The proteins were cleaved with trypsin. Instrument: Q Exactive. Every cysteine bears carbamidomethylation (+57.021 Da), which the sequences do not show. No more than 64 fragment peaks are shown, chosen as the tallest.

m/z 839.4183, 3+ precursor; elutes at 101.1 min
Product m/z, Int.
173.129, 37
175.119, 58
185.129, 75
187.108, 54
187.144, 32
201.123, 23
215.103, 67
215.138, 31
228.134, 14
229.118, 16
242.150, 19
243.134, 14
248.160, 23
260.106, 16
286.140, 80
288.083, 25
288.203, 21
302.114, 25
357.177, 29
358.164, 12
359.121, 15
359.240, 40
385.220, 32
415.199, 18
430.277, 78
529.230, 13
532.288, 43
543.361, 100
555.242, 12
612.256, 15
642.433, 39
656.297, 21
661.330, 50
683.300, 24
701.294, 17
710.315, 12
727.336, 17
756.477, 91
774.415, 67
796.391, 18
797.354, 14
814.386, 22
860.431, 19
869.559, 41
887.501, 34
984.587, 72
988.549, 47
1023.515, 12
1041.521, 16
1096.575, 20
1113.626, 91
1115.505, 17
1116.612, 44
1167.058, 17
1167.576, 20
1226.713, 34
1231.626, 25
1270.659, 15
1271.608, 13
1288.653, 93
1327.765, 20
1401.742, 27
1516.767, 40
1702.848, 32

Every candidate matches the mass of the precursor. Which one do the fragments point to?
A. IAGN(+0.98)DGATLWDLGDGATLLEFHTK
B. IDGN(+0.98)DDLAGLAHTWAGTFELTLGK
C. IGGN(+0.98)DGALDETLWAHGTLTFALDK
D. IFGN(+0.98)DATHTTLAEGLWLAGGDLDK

IAGN(+0.98)DGATLWDLGDGATLLEFHTK, listed as A.

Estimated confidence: probable
Fragment annotation: 1288.653 -> y12, 286.140 -> int. DLG, 185.129 -> b2, 774.415 -> y6, 661.330 -> y5, 988.549 -> y8, 1116.612 -> y10, 532.288 -> y4, 1516.767 -> y14, 887.501 -> y7, 385.220 -> y3, 1702.848 -> y15, 357.177 -> b4, 1401.742 -> y13, 1231.626 -> y11, 288.083 -> int. GN(+0.98)D, 683.300 -> b8-H2O, 248.160 -> y2, 814.386 -> b9, 242.150 -> b3, 796.391 -> b9-H2O, 415.199 -> int. LWD, 1115.505 -> b11, 359.121 -> int. AGN(+0.98)D, 529.230 -> b6